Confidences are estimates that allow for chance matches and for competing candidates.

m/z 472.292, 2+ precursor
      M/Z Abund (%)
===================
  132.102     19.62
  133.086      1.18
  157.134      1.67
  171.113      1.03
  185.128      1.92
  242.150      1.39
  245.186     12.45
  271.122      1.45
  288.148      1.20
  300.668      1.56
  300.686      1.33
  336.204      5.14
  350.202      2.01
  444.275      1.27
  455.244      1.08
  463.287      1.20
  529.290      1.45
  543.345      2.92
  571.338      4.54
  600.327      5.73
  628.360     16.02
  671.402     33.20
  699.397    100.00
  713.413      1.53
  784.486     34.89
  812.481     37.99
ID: MRLAVGALL - 99%
Elemental formula: C42H78N12O10S
Calculated mass: 942.5685 Da
Cleavages seen: 6 of 8
From protein: Serotransferrin (TF, P02787)
Position in protein: 1-9
Species: Homo sapiens
Order not shown by the fragments: M1-R2, A4-V5
Assigned peaks: 699.397 b7+ | 812.481 b8+ | 784.486 a8+ | 671.402 a7+ | 132.102 y1+ | 628.360 b6+ | 245.186 y2+ | 571.338 b5+ | 543.345 y6+ | 350.202 b7++ | 185.128 internal LA | 157.134 internal LA-CO | 271.122 b2-NH3+ | 242.150 internal GAL | 288.148 b2+ | 463.287 precursor-H2O++ | 455.244 b4-NH3+ | 171.113 internal AV

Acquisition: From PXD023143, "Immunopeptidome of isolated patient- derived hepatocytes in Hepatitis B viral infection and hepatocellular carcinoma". The sample is from Homo sapiens. Sample conditions: extract: HLA-I bound peptides (immunoprecipitation). Sample preparation did not include digestion with a protease. Acquisition details: instrument Orbitrap Fusion Lumos, fragmentation HCD.